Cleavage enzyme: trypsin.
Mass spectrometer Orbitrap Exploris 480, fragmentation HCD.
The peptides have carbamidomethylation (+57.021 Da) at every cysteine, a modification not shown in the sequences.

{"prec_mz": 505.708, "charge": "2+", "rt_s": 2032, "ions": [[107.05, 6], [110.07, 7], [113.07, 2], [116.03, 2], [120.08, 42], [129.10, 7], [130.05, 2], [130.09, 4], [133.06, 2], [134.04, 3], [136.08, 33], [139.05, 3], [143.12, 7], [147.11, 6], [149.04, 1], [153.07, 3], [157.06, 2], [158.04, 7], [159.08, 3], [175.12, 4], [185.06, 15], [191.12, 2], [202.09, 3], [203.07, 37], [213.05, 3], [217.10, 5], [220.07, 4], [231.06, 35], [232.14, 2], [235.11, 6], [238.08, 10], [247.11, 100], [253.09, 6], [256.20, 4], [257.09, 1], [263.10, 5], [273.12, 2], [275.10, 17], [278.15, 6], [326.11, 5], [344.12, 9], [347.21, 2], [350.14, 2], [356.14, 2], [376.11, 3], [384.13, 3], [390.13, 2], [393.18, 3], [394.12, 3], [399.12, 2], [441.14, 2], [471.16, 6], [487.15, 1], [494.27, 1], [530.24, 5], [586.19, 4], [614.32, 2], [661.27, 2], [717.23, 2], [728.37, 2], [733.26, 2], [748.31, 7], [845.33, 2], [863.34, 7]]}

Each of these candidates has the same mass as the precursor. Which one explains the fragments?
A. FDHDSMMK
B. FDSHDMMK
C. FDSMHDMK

C fits best.

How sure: 0.99
Explained peaks: Imm-H 110.07; Imm-F 120.08; y1-H2O 129.10; y1-NH3 130.09; y1 147.11; a2 235.11; b2 263.10; y2 278.15; b3 350.14; internal SMH 356.14; internal MHD 384.13; y3 393.18; internal DSMH 471.16; y4 530.24; y5 661.27; b6 733.26; y6 748.31; y7-H2O 845.33; y7 863.34